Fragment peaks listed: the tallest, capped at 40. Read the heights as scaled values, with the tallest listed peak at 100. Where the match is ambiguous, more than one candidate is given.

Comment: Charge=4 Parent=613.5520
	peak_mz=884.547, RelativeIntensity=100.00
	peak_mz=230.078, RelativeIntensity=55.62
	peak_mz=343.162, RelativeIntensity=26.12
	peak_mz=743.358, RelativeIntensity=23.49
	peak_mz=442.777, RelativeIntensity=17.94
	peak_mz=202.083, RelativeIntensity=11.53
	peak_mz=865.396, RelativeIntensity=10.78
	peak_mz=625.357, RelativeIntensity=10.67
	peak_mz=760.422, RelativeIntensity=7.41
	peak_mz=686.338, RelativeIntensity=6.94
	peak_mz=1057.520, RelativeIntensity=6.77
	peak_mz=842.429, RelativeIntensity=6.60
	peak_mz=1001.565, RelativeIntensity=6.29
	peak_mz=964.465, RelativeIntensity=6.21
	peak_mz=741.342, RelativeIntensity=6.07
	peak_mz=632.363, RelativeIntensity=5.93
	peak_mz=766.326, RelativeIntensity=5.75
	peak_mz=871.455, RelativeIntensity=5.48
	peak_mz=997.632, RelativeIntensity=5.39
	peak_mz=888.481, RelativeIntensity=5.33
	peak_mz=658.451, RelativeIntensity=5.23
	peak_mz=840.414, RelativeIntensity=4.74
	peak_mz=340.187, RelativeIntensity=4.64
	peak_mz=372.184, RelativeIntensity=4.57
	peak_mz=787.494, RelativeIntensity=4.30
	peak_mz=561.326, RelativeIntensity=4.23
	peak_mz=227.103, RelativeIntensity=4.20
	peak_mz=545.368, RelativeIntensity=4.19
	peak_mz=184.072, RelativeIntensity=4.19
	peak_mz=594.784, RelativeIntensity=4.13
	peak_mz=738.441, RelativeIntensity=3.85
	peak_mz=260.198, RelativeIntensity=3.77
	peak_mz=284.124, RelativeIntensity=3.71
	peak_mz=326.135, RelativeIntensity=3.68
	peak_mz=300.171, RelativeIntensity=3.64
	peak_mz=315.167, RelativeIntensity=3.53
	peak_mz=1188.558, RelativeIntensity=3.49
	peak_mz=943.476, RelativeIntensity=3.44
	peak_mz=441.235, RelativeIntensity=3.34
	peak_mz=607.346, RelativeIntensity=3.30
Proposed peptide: YTDKEEVVLWMNTVGPYHNR
ID confidence: very likely, 90%
Modifications: none
Molecular formula: C110H163N29O33S
Explained intensity: 21%
Bonds covered: 9 of 19
Protein: Transmembrane 9 superfamily member (tm9sf3, Q7ZV33)
Protein positions: 32-51
Organism: Danio rerio
Stretches of unproven order: Y1-E6, L9-W10, P16-R20
Peaks accounted for:
686.34: y(5)
743.36: y(6)
372.18: y(6)++
842.43: y(7)
943.48: y(8)
315.17: y(8)+++
1057.52: y(9)
1188.56: y(10)
594.78: y(10)++
766.33: b(6)
865.40: b(7)
964.47: b(8)
Likely also present: LTEPDNAVIQQATAELK/3 at m/z 614.33, with y(2) 260.20, b(4) 441.24, y(5) 561.33, y(6) 632.36, b(7) 741.34, y(7) 760.42, b(8) 840.41, y(8) 888.48, y(9) 1001.57

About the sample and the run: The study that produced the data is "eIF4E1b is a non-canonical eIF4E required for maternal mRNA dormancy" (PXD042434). The material is from Danio rerio. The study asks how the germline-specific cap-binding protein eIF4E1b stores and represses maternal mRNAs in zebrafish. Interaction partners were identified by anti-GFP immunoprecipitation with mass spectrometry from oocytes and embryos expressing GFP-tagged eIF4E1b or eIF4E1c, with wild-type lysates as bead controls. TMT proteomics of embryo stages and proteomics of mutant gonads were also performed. Anti-GFP agarose immunoprecipitation from oocyte or embryo lysates, on-bead tryptic digestion; nanoLC (PepMap C18, 120 min gradient) on Orbitrap Exploris 480 or Orbitrap Eclipse with FAIMS, data-dependent acquisition. Digestion enzyme: trypsin. Fragmentation was done with HCD.